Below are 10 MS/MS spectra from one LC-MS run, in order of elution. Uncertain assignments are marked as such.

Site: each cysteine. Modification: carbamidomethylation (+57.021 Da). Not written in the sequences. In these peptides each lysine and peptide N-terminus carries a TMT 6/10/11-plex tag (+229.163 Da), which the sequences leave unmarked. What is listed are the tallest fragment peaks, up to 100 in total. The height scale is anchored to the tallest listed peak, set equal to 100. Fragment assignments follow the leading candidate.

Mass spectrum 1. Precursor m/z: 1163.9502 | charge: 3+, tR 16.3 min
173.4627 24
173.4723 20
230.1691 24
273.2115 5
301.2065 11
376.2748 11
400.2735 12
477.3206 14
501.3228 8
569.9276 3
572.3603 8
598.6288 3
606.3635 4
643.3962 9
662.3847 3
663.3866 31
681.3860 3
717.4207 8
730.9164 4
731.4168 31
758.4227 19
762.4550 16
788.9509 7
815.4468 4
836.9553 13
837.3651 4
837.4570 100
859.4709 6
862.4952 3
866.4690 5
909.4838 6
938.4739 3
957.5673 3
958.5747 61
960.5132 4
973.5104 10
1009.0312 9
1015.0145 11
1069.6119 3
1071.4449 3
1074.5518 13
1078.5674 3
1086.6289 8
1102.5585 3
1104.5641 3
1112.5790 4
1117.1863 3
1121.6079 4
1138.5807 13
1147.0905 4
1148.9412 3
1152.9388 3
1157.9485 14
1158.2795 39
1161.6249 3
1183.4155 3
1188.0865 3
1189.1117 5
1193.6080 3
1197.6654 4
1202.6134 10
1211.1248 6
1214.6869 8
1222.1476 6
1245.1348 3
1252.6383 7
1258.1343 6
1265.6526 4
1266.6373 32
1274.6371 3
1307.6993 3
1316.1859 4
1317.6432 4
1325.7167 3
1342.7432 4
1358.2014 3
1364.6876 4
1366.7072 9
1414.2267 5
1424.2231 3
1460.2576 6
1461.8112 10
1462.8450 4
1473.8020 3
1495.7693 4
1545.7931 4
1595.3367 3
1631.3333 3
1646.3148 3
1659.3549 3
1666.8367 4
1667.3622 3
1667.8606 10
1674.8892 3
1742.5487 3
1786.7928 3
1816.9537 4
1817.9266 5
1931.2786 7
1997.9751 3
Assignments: {"y1": 376.2748, "y2": 477.3206, "y3": 606.3635, "y4": 663.3866, "y5": 762.4550, "y7": 958.5747, "y8": 1086.6289, "y9": 1214.6869, "y10": 1342.7432, "y11": 1473.8020, "y13 2+": 836.9553, "y15": 1816.9537, "y17 2+": 1015.0145, "y19 2+": 1222.1476, "y20 2+": 1265.6526, "y21 2+": 1316.1859, "y22 2+": 1366.7072, "y23 2+": 1424.2231, "y26 2+": 1545.7931, "y27 2+": 1595.3367, "b1": 301.2065, "b2": 400.2735, "b3": 501.3228, "b4": 572.3603, "b5": 643.3962, "b6": 758.4227, "b7": 859.4709, "b8": 960.5132, "b10": 1104.5641, "b11": 1461.8112, "b11 2+": 731.4168, "b13 2+": 837.4570, "b15 2+": 909.4838, "b16 2+": 973.5104, "b17 2+": 1009.0312, "b18 2+": 1074.5518, "b19 2+": 1138.5807, "b20 2+": 1202.6134, "b21 2+": 1266.6373, "b23 2+": 1364.6876, "b24 2+": 1414.2267, "y8-NH3": 1069.6119, "y9-NH3": 1197.6654, "y10-NH3": 1325.7167, "y21-NH3 2+": 1307.6993, "y22-NH3 2+": 1358.2014, "b20-H2O 2+": 1193.6080, "b21-NH3 2+": 1258.1343, "a1": 273.2115, "parent-H2O 3+": 1157.9485, "parent-NH3 3+": 1158.2795, "cleaved tag": 230.1691}
Interpretation: AVTAADTTSGKPN[Deamidated]GSQAMQQQPVVGETK - 98%

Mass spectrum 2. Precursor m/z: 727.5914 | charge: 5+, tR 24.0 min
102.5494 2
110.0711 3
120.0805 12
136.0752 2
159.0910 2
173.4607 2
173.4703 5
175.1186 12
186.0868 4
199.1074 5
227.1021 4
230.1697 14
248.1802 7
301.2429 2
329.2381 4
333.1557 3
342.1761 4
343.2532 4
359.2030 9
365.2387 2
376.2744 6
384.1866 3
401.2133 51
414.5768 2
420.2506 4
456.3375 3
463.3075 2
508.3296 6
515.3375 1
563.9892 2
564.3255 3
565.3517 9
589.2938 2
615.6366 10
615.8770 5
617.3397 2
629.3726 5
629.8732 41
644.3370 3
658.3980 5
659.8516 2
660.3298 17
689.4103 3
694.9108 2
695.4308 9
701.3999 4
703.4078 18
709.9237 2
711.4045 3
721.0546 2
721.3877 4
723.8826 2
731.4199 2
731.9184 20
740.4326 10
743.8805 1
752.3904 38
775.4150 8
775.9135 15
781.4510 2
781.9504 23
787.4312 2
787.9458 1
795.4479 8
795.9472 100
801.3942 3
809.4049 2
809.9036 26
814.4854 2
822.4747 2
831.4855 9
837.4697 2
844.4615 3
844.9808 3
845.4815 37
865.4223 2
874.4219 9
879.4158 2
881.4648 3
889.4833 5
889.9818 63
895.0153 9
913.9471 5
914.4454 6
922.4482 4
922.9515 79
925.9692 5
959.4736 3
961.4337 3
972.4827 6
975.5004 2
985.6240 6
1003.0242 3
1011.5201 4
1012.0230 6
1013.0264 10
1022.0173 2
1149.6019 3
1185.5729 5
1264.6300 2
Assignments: {"y1": 175.1186, "y3": 359.2030, "y5": 589.2938, "y6": 660.3298, "y8": 961.4337, "y9 2+": 659.8516, "y10 2+": 723.8826, "y11 2+": 752.3904, "y12 2+": 809.9036, "y13 2+": 874.4219, "y14 2+": 922.9515, "y14 3+": 615.6366, "y15 2+": 972.4827, "y16 2+": 1022.0173, "b1": 343.2532, "b2": 456.3375, "b4": 658.3980, "b5 2+": 508.3296, "b6 2+": 565.3517, "b7 2+": 629.8732, "b8 2+": 703.4078, "b9 2+": 731.9184, "b10 2+": 795.9472, "b11 2+": 845.4815, "b12 2+": 895.0153, "y3-NH3": 342.1761, "y11-NH3 2+": 743.8805, "y12-NH3 2+": 801.3942, "y13-H2O 2+": 865.4223, "y14-H2O 2+": 913.9471, "y14-NH3 2+": 914.4454, "b10-NH3 2+": 787.4312, "b17-NH3 2+": 1149.6019, "int(GQ)": 186.0868, "int(PE-CO)": 199.1074, "int(PE)": 227.1021, "int(FGQ)": 333.1557, "imm F": 120.0805, "imm W": 159.0910, "cleaved tag": 230.1697}
Interpretation: IISDKNEFGQVVPEN[Deamidated]GQKWDATEPSR as its M+1 isotope - 90%

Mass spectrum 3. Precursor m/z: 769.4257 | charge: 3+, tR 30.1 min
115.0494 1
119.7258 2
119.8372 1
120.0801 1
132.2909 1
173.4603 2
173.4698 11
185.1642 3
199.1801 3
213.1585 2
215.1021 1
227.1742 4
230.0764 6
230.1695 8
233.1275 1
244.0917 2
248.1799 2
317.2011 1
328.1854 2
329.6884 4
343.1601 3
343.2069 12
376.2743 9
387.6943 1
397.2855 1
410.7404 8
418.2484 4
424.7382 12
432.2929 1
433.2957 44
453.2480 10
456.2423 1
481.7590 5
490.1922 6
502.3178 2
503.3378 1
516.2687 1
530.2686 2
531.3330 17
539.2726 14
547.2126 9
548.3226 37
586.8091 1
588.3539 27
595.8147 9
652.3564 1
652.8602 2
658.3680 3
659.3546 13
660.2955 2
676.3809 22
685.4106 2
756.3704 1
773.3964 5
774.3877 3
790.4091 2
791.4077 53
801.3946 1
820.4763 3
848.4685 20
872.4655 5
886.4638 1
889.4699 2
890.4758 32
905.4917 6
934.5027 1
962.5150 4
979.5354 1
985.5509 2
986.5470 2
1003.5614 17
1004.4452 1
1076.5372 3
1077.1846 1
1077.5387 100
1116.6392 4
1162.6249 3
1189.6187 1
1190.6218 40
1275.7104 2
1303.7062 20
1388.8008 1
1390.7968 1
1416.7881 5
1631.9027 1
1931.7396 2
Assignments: {"y1": 376.2743, "y2": 433.2957, "y3": 548.3226, "y4": 676.3809, "y5": 791.4077, "y6": 890.4758, "y7": 1003.5614, "y8": 1116.6392, "b1": 317.2011, "b2": 418.2484, "b3": 531.3330, "b4": 588.3539, "b5": 685.4106, "b6": 848.4685, "b7": 905.4917, "b8": 962.5150, "b9": 1077.5387, "b10": 1190.6218, "b11": 1303.7062, "b12": 1416.7881, "y4-H2O": 658.3680, "y4-NH3": 659.3546, "y5-H2O": 773.3964, "y5-NH3": 774.3877, "y5-NH3 2+": 387.6943, "y6-H2O": 872.4655, "y7-H2O": 985.5509, "a3": 503.3378, "a6": 820.4763, "a10": 1162.6249, "a11": 1275.7104, "a12": 1388.8008, "int(GG)": 115.0494, "int(LV-CO)": 185.1642, "int(LL-CO)": 199.1801, "int(LV)": 213.1585, "int(VD)": 215.1021, "int(LL)": 227.1742, "int(GGD)": 230.0764, "int(DQ)": 244.0917, "int(LVD)": 328.1854, "int(VDQ)": 343.1601, "int(LVDQ)": 456.2423, "int(PYGGD)": 490.1922, "cleaved tag": 230.1695, "y7-H2O isotope": 986.5470}
Interpretation: STLGPYGGDLLLVDQN[Deamidated]GK - 99%

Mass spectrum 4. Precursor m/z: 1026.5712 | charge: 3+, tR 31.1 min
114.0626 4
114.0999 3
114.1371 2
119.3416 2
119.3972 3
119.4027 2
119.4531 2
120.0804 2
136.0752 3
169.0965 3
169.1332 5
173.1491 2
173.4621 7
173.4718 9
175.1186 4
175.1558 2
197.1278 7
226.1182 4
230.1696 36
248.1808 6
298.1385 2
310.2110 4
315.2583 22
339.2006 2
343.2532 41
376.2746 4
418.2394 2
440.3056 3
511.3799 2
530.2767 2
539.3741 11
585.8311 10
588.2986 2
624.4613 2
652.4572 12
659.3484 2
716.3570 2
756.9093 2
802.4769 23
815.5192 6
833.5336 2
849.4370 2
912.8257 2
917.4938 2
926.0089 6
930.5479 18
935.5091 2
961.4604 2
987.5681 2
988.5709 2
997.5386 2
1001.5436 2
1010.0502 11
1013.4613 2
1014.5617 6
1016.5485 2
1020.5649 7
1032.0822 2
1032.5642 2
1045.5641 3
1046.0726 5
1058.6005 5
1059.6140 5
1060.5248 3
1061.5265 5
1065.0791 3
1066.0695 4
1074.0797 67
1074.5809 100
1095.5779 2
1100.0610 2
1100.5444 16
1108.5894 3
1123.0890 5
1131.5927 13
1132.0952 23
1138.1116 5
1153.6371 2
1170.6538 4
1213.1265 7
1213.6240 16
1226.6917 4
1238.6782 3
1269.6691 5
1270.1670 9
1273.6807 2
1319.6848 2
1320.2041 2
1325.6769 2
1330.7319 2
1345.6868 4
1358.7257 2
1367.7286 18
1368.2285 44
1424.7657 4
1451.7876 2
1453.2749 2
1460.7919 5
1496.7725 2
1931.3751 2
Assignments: {"y1": 175.1186, "y4": 418.2394, "y8": 802.4769, "y9": 917.4938, "y10": 1014.5617, "y11": 1170.6538, "y11 2+": 585.8311, "y15 2+": 756.9093, "y18 2+": 926.0089, "y20 2+": 1010.0502, "y21 2+": 1045.5641, "y22 2+": 1074.0797, "y23 2+": 1131.5927, "y24 2+": 1213.1265, "y25 2+": 1269.6691, "y27 2+": 1367.7286, "b1": 343.2532, "b2": 440.3056, "b3": 539.3741, "b4": 652.4572, "b5": 815.5192, "b6": 930.5479, "b7": 987.5681, "b8": 1058.6005, "b10": 1226.6917, "b18 2+": 1032.0822, "b20 2+": 1138.1116, "b23 2+": 1273.6807, "y10-NH3": 997.5386, "y11-NH3": 1153.6371, "y13-NH3": 1325.6769, "y20-NH3 2+": 1001.5436, "y22-H2O 2+": 1065.0791, "y23-NH3 2+": 1123.0890, "y27-H2O 2+": 1358.7257, "a1": 315.2583, "a3": 511.3799, "a4": 624.4613, "parent-NH3 3+": 1020.5649, "int(AP)": 169.0965, "int(PV-CO)": 169.1332, "int(PV)": 197.1278, "int(PQ)": 226.1182, "int(PVL)": 310.2110, "int(PQL)": 339.2006, "int(PVLYN[Deamidated])": 588.2986, "imm Y": 136.0752, "cleaved tag": 230.1696, "b7 isotope": 988.5709, "y21 2+ isotope": 1046.0726, "y22 2+ isotope": 1074.5809, "y23 2+ isotope": 1132.0952, "y24 2+ isotope": 1213.6240, "y25 2+ isotope": 1270.1670, "y27 2+ isotope": 1368.2285}
Interpretation: LPVLYN[Deamidated]GAPAPQLGLGDRPDSLAIVSGR as its M+1 isotope - 90%

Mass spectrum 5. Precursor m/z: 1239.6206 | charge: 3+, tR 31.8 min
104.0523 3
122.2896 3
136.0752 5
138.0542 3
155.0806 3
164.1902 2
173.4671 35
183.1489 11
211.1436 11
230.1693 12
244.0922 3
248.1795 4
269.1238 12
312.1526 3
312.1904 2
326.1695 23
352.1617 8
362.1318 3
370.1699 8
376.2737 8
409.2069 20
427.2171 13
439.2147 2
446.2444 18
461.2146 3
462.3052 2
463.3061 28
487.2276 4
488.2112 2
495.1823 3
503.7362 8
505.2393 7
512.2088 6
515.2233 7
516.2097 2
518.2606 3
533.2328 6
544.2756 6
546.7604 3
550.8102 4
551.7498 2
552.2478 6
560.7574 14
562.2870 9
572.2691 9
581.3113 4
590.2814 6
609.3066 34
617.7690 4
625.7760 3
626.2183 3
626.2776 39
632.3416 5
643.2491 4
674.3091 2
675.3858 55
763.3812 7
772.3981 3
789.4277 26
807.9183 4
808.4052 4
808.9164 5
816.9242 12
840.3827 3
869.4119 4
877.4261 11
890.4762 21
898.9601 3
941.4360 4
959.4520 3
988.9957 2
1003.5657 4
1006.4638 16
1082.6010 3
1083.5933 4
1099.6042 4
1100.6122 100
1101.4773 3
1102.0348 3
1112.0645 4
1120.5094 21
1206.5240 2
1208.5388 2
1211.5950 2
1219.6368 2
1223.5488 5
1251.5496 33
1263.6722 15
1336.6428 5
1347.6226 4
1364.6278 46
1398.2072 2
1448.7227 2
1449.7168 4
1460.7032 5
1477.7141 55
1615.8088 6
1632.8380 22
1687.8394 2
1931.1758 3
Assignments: {"y1": 376.2737, "y2": 463.3061, "y4": 675.3858, "y5": 789.4277, "y6": 890.4762, "y7": 1003.5657, "y8": 1100.6122, "y8 2+": 550.8102, "y9": 1263.6722, "y9 2+": 632.3416, "y13": 1632.8380, "y13 2+": 816.9242, "b2": 446.2444, "b3": 609.3066, "b5": 763.3812, "b6": 877.4261, "b7": 1006.4638, "b8": 1120.5094, "b9": 1251.5496, "b10": 1364.6278, "b11": 1477.7141, "y5-NH3": 772.3981, "y8-H2O": 1082.6010, "y8-NH3": 1083.5933, "y13-NH3": 1615.8088, "y13-H2O 2+": 807.9183, "y13-NH3 2+": 808.4052, "a3": 581.3113, "a9": 1223.5488, "a10": 1336.6428, "a11": 1449.7168, "int(PG)": 155.0806, "int(PL-CO)": 183.1489, "int(PL)": 211.1436, "int(NE)": 244.0922, "int(PGN)": 269.1238, "int(PLT)": 312.1904, "int(PGNT)": 370.1699, "int(PGNEN)": 512.2088, "int(PGNTY)": 533.2328, "int(PGNENM)": 643.2491, "imm M": 104.0523, "imm Y": 136.0752, "cleaved tag": 230.1693}
Interpretation: TDYPGNENMIIP[Oxidation]LDTYPGNTYPLTNPDSK as its M+2 isotope - 90%

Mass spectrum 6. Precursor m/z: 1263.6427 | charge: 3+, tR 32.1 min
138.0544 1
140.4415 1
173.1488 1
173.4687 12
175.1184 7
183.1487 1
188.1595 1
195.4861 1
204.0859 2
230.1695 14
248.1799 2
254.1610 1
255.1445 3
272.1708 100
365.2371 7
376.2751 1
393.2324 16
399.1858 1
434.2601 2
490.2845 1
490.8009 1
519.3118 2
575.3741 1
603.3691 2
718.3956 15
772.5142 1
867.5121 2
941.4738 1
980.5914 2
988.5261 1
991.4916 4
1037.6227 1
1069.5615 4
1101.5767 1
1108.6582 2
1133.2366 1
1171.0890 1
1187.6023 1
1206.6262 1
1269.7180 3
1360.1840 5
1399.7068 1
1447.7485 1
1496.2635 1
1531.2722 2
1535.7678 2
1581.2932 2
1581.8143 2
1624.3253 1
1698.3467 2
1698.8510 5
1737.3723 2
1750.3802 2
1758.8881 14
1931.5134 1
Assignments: {"y1": 175.1184, "y2": 272.1708, "y11": 1069.5615, "y23 2+": 1171.0890, "y30 2+": 1535.7678, "y33 2+": 1698.3467, "b1": 393.2324, "b2": 490.2845, "b3": 603.3691, "b4": 718.3956, "b7": 991.4916, "b11": 1447.7485, "b16 2+": 988.5261, "b18 2+": 1101.5767, "b23 2+": 1360.1840, "b27 2+": 1531.2722, "b29 2+": 1624.3253, "b32 2+": 1758.8881, "y2-H2O": 254.1610, "y2-NH3": 255.1445, "b9-H2O": 1187.6023, "b32-NH3 2+": 1750.3802, "a1": 365.2371, "a3": 575.3741, "cleaved tag": 230.1695, "y33 2+ isotope": 1698.8510}
Interpretation: YPIDGTDLTIEVATTRPETMLGDTGIAVSPGDPR as its M+1 isotope - 90%

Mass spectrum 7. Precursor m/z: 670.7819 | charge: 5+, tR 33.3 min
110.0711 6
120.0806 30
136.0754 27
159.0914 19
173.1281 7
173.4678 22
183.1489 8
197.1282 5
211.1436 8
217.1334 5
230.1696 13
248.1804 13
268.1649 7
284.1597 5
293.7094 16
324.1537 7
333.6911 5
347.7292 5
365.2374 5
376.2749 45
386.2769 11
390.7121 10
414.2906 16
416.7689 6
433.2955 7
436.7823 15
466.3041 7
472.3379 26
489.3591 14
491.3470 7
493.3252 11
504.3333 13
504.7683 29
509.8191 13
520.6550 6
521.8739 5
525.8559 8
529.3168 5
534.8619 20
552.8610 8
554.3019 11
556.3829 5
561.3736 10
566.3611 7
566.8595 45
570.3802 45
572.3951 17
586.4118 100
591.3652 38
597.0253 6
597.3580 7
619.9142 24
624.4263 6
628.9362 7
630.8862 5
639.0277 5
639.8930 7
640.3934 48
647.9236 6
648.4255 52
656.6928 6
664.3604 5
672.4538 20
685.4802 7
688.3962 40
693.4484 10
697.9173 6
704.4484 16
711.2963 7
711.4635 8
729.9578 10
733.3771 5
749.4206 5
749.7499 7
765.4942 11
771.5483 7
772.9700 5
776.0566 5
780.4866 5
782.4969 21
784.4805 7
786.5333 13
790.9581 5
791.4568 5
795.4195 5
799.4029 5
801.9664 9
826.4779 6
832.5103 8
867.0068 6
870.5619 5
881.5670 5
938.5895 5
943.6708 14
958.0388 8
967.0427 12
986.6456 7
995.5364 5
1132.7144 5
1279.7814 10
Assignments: {"y1": 376.2749, "y2": 504.3333, "y3": 591.3652, "y4": 704.4484, "y5": 832.5103, "b4 2+": 436.7823, "b5 2+": 493.3252, "b6": 1132.7144, "b6 2+": 566.8595, "b7": 1279.7814, "b7 2+": 640.3934, "b10 2+": 801.9664, "b14 2+": 995.5364, "int(PVA)": 268.1649, "int(PPE)": 324.1537, "imm F": 120.0806, "cleaved tag": 230.1696}
Interpretation: KAVDIFFPPEASNDFPVALQISQK as its M+1 isotope - 90%

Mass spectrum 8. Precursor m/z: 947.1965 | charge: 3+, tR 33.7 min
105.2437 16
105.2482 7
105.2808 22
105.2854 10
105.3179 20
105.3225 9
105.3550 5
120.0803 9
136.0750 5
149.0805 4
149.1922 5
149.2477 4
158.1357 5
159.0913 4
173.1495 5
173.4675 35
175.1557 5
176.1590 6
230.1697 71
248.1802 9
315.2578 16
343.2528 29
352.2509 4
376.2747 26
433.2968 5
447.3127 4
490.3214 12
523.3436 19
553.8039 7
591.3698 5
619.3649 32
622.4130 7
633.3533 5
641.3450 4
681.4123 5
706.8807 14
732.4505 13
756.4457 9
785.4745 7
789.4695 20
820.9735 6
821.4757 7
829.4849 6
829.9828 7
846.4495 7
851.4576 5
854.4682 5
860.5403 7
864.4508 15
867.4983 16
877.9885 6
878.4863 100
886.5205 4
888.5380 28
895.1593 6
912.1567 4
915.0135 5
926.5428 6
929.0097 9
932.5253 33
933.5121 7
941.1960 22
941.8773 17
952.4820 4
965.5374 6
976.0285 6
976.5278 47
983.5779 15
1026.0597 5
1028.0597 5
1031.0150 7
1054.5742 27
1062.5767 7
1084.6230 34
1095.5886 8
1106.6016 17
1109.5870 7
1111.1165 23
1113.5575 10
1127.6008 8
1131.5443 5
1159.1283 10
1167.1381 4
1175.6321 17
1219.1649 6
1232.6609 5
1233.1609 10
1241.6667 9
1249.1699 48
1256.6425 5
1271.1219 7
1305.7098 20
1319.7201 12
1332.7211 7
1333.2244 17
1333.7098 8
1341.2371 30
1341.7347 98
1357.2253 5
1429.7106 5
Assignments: {"y1": 376.2747, "y2": 523.3436, "y3": 622.4130, "y4": 785.4745, "y5": 886.5205, "y6": 983.5779, "y7": 1084.6230, "y10 2+": 854.4682, "y12 2+": 976.5278, "y13 2+": 1026.0597, "y14 2+": 1054.5742, "y15 2+": 1111.1165, "y16 2+": 1175.6321, "y17 2+": 1249.1699, "b1": 343.2528, "b2": 490.3214, "b3": 619.3649, "b4": 732.4505, "b5": 789.4695, "b6": 888.5380, "b11 2+": 878.4863, "b12 2+": 929.0097, "b14 2+": 1028.0597, "b15 2+": 1109.5870, "b16 2+": 1159.1283, "b17 2+": 1232.6609, "a1": 315.2578, "a3": 591.3698, "a6": 860.5403, "parent-H2O 3+": 941.1960, "imm F": 120.0803, "imm Y": 136.0750, "cleaved tag": 230.1697, "b17 2+ isotope": 1233.1609}
Interpretation: LFELGVPFKEDTPTYVFK with a sodium ion in place of a proton (+21.982 Da); the site is not settled - 90%

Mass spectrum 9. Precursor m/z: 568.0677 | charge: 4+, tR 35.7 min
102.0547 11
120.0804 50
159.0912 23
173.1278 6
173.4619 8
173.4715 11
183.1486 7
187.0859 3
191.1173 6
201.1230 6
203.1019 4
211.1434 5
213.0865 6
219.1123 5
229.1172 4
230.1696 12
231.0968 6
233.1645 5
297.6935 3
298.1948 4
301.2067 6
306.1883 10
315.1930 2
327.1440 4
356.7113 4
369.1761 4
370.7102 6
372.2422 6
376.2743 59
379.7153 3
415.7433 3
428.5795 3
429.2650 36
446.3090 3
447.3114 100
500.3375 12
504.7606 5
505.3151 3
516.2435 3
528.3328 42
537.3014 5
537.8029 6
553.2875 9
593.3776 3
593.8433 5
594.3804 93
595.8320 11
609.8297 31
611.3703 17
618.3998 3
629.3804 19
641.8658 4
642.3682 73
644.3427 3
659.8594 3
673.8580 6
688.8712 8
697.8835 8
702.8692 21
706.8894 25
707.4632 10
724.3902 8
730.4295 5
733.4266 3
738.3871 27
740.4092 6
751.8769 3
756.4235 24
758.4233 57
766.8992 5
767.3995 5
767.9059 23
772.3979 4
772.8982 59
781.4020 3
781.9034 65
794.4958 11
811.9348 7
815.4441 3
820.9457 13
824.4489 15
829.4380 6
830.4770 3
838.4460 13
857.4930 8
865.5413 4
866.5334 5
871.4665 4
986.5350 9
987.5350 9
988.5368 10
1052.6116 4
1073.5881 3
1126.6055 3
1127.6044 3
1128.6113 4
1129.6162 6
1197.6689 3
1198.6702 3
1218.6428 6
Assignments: nothing assigned
Interpretation: unassigned

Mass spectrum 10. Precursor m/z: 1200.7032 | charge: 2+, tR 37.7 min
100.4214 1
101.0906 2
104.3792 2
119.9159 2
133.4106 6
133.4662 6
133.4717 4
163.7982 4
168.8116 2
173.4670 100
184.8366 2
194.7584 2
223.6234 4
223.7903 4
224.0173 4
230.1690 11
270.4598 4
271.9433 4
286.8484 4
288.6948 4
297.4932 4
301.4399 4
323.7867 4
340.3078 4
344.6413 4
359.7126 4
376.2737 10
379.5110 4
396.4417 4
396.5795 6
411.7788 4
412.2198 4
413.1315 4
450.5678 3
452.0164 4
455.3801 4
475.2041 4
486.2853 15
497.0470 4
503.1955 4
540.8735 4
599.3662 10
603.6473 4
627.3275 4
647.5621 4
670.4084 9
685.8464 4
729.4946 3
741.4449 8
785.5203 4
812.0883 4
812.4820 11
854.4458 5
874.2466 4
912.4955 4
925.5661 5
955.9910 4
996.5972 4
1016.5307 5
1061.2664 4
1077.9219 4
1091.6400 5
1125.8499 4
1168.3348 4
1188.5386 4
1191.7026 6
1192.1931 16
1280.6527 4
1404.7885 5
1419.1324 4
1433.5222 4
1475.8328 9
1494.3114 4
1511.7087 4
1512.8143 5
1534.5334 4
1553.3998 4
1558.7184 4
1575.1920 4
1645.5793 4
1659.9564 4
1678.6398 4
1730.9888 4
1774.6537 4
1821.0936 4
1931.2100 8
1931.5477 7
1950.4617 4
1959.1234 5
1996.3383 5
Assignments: {"y1": 376.2737, "y11": 1404.7885, "y12": 1475.8328, "y14": 1659.9564, "y15": 1730.9888, "b3": 486.2853, "b4": 599.3662, "b5": 670.4084, "b6": 741.4449, "b7": 812.4820, "b8": 925.5661, "b9": 996.5972, "parent-H2O 2+": 1191.7026, "parent-NH3 2+": 1192.1931, "cleaved tag": 230.1690}
Interpretation: NAAIAAALAIAEAINPNAIK with a sodium ion in place of a proton (+21.982 Da); the site is not settled - 40%; something unlisted - 60%

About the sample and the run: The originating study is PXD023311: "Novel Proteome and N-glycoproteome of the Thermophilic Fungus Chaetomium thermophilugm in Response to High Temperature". The analysed material came from Thermochaetoides thermophila. enzyme=trypsin. Fragmentation: HCD; instrument: Q Exactive Plus.